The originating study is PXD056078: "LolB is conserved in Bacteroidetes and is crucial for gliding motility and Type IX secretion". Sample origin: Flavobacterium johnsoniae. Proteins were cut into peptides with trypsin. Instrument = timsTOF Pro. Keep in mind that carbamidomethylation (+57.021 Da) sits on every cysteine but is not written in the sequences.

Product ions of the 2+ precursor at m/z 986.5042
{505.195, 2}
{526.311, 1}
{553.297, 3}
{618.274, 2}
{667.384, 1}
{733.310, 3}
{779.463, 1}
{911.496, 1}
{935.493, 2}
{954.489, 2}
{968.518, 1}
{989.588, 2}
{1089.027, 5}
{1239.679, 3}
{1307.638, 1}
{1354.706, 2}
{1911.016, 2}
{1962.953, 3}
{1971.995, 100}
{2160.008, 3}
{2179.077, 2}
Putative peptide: M(+15.99)EVELDSPYILLYDKK
Posterior probability: 0.90
Formula: C90H142N18O29S | Calculated mass: 1970.9911 Da | Organism: Flavobacterium johnsoniae | Observed mass: 1970.994 Da
Annotated peaks: 553.297 (y4) | 779.463 (y6) | 1239.679 (y10) | 1354.706 (y11) | 505.195 (b4) | 618.274 (b5) | 733.310 (b6) | 1971.995 (precursor)